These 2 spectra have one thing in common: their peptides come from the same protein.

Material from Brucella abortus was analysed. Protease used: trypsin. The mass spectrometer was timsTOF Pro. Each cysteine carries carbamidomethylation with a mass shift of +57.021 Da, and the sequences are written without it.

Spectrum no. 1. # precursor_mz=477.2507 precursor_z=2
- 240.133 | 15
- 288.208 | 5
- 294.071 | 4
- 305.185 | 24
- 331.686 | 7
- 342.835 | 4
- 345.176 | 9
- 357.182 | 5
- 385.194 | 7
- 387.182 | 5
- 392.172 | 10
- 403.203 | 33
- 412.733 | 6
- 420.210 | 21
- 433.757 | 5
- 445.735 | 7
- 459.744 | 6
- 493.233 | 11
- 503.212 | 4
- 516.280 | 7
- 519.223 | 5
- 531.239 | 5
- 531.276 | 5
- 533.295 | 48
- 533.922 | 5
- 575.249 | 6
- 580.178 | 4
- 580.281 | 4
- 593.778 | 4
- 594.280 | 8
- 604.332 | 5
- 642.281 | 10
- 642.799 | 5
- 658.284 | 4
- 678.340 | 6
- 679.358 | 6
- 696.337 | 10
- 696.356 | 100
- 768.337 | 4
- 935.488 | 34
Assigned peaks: 240.133 -> b2-H2O | 305.185 -> y3 | 403.203 -> b3-H2O | 412.733 -> y7++ | 420.210 -> y4 | 493.233 -> int YIDT | 516.280 -> b4-H2O | 533.295 -> y5 | 678.340 -> y6-H2O | 696.356 -> y6
Top hit: EKYIDTGK (99%)

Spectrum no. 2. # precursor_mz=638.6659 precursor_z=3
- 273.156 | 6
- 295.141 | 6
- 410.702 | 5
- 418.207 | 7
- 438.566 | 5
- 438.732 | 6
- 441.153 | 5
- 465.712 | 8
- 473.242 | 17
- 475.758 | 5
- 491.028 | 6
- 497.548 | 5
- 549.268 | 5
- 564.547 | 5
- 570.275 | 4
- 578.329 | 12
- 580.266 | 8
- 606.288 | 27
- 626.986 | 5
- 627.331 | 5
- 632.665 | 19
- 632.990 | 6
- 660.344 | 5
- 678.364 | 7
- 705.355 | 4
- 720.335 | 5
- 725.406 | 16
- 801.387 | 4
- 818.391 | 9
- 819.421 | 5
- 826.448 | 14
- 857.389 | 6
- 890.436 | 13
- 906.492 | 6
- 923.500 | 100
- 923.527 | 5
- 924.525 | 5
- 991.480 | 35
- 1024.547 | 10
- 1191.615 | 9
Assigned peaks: 273.156 -> b3 | 418.207 -> int FGVN | 549.268 -> b5 | 578.329 -> y5 | 606.288 -> b6 | 632.665 -> p-H2O+++ | 632.990 -> p-NH3+++ | 705.355 -> b7 | 725.406 -> y6 | 801.387 -> b8-H2O | 826.448 -> y7 | 890.436 -> b9 | 923.500 -> y8 | 991.480 -> b10 | 1024.547 -> y9 | 1191.615 -> y11-H2O
Top hit: GSKEFGVNATPTFFINGK (99%)

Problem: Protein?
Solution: Twin-arginine translocation signal domain protein (BruAb1_0518, Q57EM5).

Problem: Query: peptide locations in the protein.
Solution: EKYIDTGK (87-94), GSKEFGVNATPTFFINGK (181-198).

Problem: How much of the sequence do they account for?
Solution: That is 26 of 217 residues, so 12%.